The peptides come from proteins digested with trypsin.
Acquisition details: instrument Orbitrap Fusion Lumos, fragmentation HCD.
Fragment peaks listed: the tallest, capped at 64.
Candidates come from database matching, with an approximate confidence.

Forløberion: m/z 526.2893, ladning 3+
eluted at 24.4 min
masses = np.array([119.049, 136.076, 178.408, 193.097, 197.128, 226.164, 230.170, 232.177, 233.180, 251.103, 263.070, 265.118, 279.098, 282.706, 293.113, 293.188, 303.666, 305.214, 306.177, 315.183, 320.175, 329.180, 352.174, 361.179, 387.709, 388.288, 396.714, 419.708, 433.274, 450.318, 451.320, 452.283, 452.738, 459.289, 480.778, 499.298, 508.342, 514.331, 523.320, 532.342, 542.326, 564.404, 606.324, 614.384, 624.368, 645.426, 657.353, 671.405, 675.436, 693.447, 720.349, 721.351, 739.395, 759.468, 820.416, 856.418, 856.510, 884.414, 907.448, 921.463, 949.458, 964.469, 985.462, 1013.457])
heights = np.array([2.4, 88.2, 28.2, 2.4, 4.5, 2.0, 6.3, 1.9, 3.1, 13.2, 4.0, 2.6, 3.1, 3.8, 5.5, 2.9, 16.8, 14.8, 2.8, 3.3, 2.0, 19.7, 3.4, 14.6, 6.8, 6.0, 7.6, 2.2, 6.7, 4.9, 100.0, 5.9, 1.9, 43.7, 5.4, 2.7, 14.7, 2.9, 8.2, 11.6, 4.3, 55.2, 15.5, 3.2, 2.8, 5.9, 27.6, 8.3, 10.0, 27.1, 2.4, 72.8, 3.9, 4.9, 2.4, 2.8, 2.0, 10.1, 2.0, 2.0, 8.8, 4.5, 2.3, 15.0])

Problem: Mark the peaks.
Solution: 451.32 [y1 +K(tmtpro)], 226.16 [y1²⁺], 564.40 [y2 +L], 282.71 [y2²⁺], 693.45 [y3 +E], 856.51 [y4 +Y], 459.29 [b2 +(tmtpro)-PG], 606.32 [b3 +M(ox)], 721.35 [b4 +D], 884.41 [b5 +Y], 1013.46 [b6 +E], 675.44 [y3-H2O], 542.33 [b3-CH4SO], 657.35 [b4-CH4SO], 820.42 [b5-CH4SO], 949.46 [b6-CH4SO], 856.42 [a5], 985.46 [a6], 251.10 [int DY-CO], 263.07 [int M(ox)D], 265.12 [int YE-CO], 279.10 [int DY], 293.11 [int YE], 136.08 [imm(Y)], 305.21 [tag ion]

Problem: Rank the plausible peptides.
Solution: (tmtpro)-PGM(ox)DYELK(tmtpro) (high, 95%)